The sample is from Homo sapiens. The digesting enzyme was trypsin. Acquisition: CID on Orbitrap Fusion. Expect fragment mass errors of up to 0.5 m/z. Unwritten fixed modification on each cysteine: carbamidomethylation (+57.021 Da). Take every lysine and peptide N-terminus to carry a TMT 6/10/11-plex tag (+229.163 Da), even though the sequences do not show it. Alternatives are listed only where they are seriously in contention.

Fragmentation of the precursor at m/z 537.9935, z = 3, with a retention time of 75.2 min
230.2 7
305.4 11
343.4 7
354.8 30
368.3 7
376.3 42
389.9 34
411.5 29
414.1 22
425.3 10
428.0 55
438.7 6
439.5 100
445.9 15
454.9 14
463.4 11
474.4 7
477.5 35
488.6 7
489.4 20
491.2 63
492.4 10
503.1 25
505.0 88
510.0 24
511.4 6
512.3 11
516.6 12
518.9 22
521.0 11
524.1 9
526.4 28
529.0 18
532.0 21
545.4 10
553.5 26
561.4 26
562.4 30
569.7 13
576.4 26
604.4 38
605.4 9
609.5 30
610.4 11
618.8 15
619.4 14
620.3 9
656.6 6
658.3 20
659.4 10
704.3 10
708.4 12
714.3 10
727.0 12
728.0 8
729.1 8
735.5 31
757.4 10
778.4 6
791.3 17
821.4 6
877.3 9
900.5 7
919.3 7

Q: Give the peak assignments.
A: b6^2 (439.5) | b7^2 (505.0) | y2 (491.2) | y1 (376.3) | y3 (604.4) | b5^2 (389.9) | y4 (735.5) | b8^2 (561.4) | precursor-H2O^3 (532.0) | b9^2 (618.8) | y3 13C (605.4) | y2-NH3 (474.4) | y4^2 (368.3) | b5 (778.4)

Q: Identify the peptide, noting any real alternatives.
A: HLIGQVMIDK
Est. probability: 99%